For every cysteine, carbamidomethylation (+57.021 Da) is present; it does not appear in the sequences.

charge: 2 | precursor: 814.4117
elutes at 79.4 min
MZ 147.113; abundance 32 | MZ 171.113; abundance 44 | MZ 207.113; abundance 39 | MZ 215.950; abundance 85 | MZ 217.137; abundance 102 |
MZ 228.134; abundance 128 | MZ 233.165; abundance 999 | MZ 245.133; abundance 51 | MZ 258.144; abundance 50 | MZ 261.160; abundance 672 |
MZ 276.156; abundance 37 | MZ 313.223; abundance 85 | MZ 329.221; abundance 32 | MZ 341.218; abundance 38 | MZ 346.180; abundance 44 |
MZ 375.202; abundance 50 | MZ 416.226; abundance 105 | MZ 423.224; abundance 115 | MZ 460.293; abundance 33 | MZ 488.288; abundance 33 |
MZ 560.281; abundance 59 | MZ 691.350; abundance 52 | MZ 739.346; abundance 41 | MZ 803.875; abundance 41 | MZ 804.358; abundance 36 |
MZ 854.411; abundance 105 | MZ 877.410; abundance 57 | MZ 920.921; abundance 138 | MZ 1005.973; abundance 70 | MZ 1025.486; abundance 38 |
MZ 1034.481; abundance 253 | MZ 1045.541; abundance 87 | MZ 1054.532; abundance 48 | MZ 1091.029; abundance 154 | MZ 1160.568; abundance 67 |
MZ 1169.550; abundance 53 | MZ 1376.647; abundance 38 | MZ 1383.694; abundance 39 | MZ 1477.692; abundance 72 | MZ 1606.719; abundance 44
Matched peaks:
  217.137 a2
  245.133 b2
  346.180 b3
  416.226 y4
  691.350 y6
  854.411 y7
  1054.532 y9
  1169.550 y10
  1383.694 y12
Proposed peptides:
- MITLDSIYFQPGSR (90%)
Molecular formula: C73H114N18O22S
Precursor mass error: +0.8 ppm
Share of listed intensity explained: 14%
Measured neutral mass: 1626.809 Da
Stretches of unproven order: M1-I2, S6-I7, F9-Q10, P11-R14

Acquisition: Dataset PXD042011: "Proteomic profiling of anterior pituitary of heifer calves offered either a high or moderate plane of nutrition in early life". The material is from Bos taurus. Experimental condition: material: anterior pituitary; time: 21 weeks of age. Enzyme used for proteolysis: trypsin. Acquisition details: instrument Q Exactive HF, fragmentation HCD.